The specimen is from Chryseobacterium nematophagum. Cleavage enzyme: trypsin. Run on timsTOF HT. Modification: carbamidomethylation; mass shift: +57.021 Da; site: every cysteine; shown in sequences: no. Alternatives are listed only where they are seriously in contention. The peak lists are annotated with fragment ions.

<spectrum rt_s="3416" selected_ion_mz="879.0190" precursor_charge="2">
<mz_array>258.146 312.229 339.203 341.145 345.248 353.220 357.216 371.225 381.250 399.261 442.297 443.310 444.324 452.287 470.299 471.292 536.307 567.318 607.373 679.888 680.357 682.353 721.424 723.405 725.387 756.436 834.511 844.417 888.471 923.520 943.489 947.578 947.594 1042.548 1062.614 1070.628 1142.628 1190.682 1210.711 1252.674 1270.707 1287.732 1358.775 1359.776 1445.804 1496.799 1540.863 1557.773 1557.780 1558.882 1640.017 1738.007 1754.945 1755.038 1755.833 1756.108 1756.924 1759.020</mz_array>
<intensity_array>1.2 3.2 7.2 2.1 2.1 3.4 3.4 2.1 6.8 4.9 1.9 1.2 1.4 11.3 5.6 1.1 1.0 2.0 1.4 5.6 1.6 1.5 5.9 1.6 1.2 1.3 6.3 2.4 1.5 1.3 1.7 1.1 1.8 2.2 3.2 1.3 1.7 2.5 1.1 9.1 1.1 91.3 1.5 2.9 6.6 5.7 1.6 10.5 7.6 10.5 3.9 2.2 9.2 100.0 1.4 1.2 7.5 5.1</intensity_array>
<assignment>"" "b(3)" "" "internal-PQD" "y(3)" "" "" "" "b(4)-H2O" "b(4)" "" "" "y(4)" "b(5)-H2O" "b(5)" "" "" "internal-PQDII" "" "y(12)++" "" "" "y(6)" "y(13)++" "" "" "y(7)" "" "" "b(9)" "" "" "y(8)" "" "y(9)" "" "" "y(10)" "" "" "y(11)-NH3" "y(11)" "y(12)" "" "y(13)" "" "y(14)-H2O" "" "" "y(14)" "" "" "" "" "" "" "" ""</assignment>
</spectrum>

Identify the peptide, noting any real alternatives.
{"VVISAPQDIINYVVVK": 0.99}

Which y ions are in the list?
y3, y4, y6, y7, y8, y9, y10, y11, y12, y13 and y14.

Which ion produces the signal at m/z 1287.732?
The ion y(11) gives the peak at m/z 1287.732; it corresponds to the last 11 residues (PQDIINYVVVK), charge 1+.